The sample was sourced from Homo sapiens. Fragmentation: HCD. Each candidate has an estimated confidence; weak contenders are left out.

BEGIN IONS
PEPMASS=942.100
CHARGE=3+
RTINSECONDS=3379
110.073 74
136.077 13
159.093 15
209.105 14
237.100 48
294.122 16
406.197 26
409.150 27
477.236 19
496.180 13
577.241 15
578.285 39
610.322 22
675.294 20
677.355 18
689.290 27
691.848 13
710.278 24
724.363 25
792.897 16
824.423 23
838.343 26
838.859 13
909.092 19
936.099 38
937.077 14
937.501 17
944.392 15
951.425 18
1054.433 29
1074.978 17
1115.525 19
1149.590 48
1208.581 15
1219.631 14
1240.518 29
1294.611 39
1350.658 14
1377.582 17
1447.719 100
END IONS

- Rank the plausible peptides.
  [Acetyl]-HGDSVDQLC[Carbamidomethyl]WHPSNPDLFVTASGDK
Estimated probability: 99%
Not ruled out: n/a

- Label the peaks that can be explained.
  imm. H 110.073; imm. W 159.093; a2 209.105; b2 237.100; y4 406.197; y5 477.236; y6 578.285; y7 677.355; b11^2 689.290; y14^2 724.363; y15^2 792.897; y8 824.423; b14^2 838.343; parent-H2O^3 936.099; y9 937.501; b16^2 944.392; b9 1054.433; y11 1149.590; b10 1240.518; y23^2 1294.611; y13 1350.658; b11 1377.582; y14 1447.719